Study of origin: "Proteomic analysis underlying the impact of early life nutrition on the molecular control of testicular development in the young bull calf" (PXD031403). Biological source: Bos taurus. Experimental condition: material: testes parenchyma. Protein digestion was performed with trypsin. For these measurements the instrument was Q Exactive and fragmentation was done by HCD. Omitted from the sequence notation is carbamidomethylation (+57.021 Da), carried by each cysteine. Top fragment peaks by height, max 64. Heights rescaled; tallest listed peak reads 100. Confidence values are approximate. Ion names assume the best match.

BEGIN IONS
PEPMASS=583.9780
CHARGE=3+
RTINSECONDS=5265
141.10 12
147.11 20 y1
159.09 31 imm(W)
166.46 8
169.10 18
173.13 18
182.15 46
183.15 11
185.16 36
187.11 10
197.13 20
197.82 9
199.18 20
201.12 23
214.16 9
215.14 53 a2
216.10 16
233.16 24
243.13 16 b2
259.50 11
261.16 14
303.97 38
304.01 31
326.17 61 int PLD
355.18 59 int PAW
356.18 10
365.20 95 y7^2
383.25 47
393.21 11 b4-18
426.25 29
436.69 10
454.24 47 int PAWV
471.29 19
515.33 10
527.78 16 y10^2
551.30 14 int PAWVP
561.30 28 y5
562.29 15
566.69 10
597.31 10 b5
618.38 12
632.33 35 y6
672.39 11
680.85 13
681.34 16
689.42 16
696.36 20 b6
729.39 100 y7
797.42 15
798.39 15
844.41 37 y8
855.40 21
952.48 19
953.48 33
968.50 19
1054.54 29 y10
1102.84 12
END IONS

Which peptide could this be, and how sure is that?
EIPAWVPLDPAAQNTK
Conf.: firm
Lower-ranked matches: none found